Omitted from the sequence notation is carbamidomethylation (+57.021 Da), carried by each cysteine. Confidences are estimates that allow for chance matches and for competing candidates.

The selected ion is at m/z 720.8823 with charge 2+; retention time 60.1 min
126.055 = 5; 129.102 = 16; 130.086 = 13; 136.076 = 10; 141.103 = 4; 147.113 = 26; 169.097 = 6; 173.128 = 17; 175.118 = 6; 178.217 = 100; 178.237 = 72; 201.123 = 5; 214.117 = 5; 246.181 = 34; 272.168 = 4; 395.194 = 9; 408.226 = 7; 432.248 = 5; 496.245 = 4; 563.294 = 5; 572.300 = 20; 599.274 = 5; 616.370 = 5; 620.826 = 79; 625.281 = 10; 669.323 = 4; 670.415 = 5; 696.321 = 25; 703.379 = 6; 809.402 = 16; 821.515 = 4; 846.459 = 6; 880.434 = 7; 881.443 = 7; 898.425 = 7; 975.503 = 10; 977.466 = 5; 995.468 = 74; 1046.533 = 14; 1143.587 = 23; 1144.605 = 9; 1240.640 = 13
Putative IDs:
1. TVPPAETEAIADVK, probability 0.99
PTMs: none | Precursor mass error: -0.5 ppm | Share of listed intensity explained: 44% | Cleavages seen: 9 of 13 | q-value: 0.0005 | Cleavage: one end was not made by the enzyme | Order not shown by the fragments: T1-V2, T7-E8, A9-I10, A11-D12
Fragment matches:
* 147.113 = y1
* 246.181 = y2
* 432.248 = y4
* 616.370 = y6
* 846.459 = y8
* 975.503 = y9
* 1046.533 = y10
* 1143.587 = y11
* 572.300 = y11++
* 1240.640 = y12
* 620.826 = y12++
* 201.123 = b2
* 129.102 = y1-H2O
* 130.086 = y1-NH3
* 563.294 = y11-H2O++
* 173.128 = a2
* 395.194 = internal PPAE
* 625.281 = internal PPAETE

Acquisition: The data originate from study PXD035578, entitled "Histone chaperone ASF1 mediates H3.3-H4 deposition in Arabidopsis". Organism of origin: Arabidopsis thaliana. The study asks whether the Arabidopsis histone chaperone ASF1 works with the HIRA (H3.3) or CAF-1 (H3.1) deposition pathway. Immunoprecipitation-mass spectrometry of tagged ASF1A and ASF1B from inflorescences identified interacting proteins, alongside genetic, chromatin and transcriptomic analyses of asf1 mutants. Co-immunoprecipitation of epitope-tagged ASF1 from young inflorescences; urea digestion with Lys-C and trypsin; C18 desalting; 140 min nano-LC gradient on an in-house ReproSil C18 column; Orbitrap Fusion/Lumos MS/MS. Experimental condition: strain: Col-0; method: IP-MS, 140 min gradient, Orbitrap. Digestion was done with trypsin. Peptide fragmentation: HCD.